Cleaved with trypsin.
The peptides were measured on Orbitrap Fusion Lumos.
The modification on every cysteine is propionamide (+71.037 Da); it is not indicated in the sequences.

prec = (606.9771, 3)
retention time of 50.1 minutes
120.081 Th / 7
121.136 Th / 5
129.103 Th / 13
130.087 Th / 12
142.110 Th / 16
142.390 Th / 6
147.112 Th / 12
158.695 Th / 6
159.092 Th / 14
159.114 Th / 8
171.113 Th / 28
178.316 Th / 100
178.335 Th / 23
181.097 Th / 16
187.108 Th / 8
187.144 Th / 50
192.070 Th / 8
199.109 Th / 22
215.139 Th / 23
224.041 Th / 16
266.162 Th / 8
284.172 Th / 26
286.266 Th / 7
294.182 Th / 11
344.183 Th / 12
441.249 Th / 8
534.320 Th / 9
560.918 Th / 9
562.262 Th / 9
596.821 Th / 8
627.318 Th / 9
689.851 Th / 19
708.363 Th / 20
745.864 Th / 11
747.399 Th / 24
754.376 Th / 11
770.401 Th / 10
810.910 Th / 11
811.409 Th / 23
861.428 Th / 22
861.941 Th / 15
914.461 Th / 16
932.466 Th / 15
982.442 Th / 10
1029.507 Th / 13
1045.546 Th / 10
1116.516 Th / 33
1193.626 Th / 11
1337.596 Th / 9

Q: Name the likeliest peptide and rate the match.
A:
#1 PTLEWFLSHCHIHK: 0.99

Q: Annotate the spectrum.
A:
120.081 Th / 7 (immonium F)
121.136 Th / 5 (?)
129.103 Th / 13 (y1-18)
130.087 Th / 12 (y1-17)
142.110 Th / 16 (?)
142.390 Th / 6 (?)
147.112 Th / 12 (y1)
158.695 Th / 6 (?)
159.092 Th / 14 (immonium W)
159.114 Th / 8 (?)
171.113 Th / 28 (a2)
178.316 Th / 100 (?)
178.335 Th / 23 (?)
181.097 Th / 16 (b2-18)
187.108 Th / 8 (?)
187.144 Th / 50 (?)
192.070 Th / 8 (?)
199.109 Th / 22 (b2)
215.139 Th / 23 (?)
224.041 Th / 16 (?)
266.162 Th / 8 (y2-18)
284.172 Th / 26 (y2)
286.266 Th / 7 (?)
294.182 Th / 11 (b3-18)
344.183 Th / 12 (int TLE)
441.249 Th / 8 (?)
534.320 Th / 9 (y4)
560.918 Th / 9 (?)
562.262 Th / 9 (int HCHI)
596.821 Th / 8 (y9^2)
627.318 Th / 9 (b5)
689.851 Th / 19 (y10^2)
708.363 Th / 20 (y5)
745.864 Th / 11 (y11-17^2)
747.399 Th / 24 (?)
754.376 Th / 11 (y11^2)
770.401 Th / 10 (?)
810.910 Th / 11 (y12^2)
811.409 Th / 23 (?)
861.428 Th / 22 (y13^2)
861.941 Th / 15 (?)
914.461 Th / 16 (y7-18)
932.466 Th / 15 (y7)
982.442 Th / 10 (?)
1029.507 Th / 13 (?)
1045.546 Th / 10 (y8)
1116.516 Th / 33 (?)
1193.626 Th / 11 (?)
1337.596 Th / 9 (?)

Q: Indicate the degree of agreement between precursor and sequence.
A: Referenced to the computed m/z of 606.9751, the error is +3.3 ppm.

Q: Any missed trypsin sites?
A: It has none.